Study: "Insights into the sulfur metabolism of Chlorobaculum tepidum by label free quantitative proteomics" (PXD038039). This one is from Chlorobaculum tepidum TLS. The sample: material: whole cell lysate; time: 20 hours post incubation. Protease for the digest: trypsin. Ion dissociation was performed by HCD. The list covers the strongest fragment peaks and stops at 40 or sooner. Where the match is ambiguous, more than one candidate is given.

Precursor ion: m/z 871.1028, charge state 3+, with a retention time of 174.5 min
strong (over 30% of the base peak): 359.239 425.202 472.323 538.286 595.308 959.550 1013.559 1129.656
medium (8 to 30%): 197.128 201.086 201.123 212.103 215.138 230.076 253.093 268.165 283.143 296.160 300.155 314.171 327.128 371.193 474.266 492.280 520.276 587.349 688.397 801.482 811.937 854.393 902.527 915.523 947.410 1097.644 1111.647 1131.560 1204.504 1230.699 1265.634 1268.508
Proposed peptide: GINDDVM[Oxidation]IDGAEITGLGTLTDIAIR and a sodium ion in place of a proton (+21.982 Da), position not fixed by the fragments (toss-up)
Explained peaks: 359.239 -> y3; 472.323 -> y4; 587.349 -> y5; 688.397 -> y6; 801.482 -> y7; 902.527 -> y8; 959.550 -> y9; 1129.656 -> y11; 1230.699 -> y12; 811.937 -> y16^2; 1268.508 -> b12; 1111.647 -> y11-H2O; 1204.504 -> b12-CH4SO; 300.155 -> internal-DIA